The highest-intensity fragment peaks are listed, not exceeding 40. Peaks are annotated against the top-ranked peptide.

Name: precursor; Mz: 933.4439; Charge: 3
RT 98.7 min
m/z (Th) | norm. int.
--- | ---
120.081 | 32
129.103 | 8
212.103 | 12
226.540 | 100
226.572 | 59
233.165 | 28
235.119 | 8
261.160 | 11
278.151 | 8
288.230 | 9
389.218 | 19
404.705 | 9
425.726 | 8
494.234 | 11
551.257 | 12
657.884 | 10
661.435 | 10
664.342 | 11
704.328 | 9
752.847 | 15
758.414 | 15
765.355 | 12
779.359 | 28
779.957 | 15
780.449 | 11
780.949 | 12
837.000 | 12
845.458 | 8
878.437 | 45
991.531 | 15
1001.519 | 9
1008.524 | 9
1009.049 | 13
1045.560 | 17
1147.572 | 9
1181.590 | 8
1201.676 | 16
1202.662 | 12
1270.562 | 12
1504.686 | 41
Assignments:
  120.081 imm(F)
  129.103 y1-H2O
  233.165 a2
  261.160 b2
  278.151 y2
  389.218 b3
  494.234 y4
  752.847 y13²⁺
  1270.562 y11
  1504.686 y13
Call: FLQMFGDTALGIPHSDFENALSEMK [90%]
Modified residues: none; Formula: C125H188N30O39S2; Calculated mass: 2797.3091 Da; Stretches of unproven order: F1-L2, M4-I12, P13-H14, S15-L21, S22-E23, M24-K25

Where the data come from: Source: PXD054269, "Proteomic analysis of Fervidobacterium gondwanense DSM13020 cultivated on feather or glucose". organism=Fervidobacterium gondwanense DSM 13020. Protein digestion was performed with trypsin. Instrument of acquisition: Orbitrap Exploris 480.